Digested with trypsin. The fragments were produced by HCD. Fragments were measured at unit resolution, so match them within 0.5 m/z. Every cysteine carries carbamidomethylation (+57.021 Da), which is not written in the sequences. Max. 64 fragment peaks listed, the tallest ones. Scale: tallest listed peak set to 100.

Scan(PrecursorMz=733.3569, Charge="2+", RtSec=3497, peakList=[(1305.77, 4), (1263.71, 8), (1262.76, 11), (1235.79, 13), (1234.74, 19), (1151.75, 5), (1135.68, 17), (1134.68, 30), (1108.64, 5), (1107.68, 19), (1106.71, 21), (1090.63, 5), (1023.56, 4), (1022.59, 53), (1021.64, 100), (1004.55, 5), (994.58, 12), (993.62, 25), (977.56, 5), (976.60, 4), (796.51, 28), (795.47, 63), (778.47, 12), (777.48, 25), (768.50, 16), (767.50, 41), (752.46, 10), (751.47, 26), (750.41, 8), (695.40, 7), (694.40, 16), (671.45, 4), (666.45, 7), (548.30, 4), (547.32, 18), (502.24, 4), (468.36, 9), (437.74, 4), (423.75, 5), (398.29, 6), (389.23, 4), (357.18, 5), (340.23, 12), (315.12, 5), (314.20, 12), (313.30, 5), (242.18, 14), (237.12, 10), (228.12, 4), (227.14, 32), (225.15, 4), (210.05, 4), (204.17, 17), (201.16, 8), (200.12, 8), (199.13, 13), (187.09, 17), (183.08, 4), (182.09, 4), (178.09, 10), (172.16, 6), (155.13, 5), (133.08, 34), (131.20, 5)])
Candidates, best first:
1. RFGGEFTPELQAN (confidence 99%)
PTMs: none
Elemental formula: C65H96N18O21
Intensity explained: 58%
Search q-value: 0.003
Cleavage: one end was not made by the enzyme
Fragment matches: 1021.64 is b9; 795.47 is b7; 1022.59 is b9 M+1; 767.50 is a7; 133.08 is y1; 1134.68 is b10; 796.51 is b7 M+1; 777.48 is b7-H2O; 547.32 is b5; 187.09 is y2-NH3; 1135.68 is b10 M+1; 204.17 is y2; 694.40 is b6; 314.20 is y3-H2O; 778.47 is b7-H2O M+1; 1262.76 is b11; 1263.71 is b11 M+1; 695.40 is b6 M+1; 666.45 is a6; 398.29 is b7^2+; 1004.55 is b9-NH3; 1305.77 is a12; 671.45 is y6; 548.30 is b5 M+1